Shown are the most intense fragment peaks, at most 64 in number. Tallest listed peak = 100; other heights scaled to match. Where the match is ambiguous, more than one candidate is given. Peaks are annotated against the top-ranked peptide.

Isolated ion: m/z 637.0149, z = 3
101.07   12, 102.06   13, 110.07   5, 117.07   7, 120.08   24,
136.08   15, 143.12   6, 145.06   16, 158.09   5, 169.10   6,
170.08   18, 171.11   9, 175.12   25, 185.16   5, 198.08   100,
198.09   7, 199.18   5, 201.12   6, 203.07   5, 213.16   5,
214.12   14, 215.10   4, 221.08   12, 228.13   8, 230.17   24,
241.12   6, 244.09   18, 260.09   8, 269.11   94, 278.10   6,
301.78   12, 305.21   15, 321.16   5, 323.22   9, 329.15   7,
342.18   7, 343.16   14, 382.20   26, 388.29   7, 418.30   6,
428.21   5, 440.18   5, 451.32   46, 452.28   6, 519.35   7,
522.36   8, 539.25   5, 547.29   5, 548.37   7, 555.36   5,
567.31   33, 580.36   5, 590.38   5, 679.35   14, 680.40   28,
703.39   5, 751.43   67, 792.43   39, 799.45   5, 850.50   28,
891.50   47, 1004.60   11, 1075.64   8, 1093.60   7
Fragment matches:
m/z 221.08: y2 +SD
m/z 278.10: y3 +G
m/z 452.28: b1 +[TMTpro]-F
m/z 567.31: b2 +D
m/z 680.40: b3 +L
m/z 751.43: b4 +A
m/z 850.50: b5 +V
m/z 203.07: y2-H2O
m/z 260.09: y3-H2O
m/z 329.15: internal DVN
m/z 343.16: internal VQD
m/z 428.21: internal DVNV
m/z 101.07: immonium Q
m/z 120.08: immonium F
m/z 305.21: whole tag
Peptide call: [TMTpro]-FDLAVQDVNVLLGSD
ID confidence: near certain
PTMs: a TMTpro tag on the N-terminus
Elemental formula: C79[13C]7H138N18[15N]2O28
Calculated mass: 1908.0165 Da
Intensity explained: 27%
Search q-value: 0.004
Observed mass: 1908.023 Da
Specificity: one end was not made by the enzyme
Residues the ladder does not order: Q6-L12, S14-D15

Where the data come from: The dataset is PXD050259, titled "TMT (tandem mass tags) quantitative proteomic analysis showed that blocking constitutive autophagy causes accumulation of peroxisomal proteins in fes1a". The specimen is from Arabidopsis thaliana. Protein digestion was performed with trypsin. Fragmentation by HCD; spectra measured on Q Exactive HF.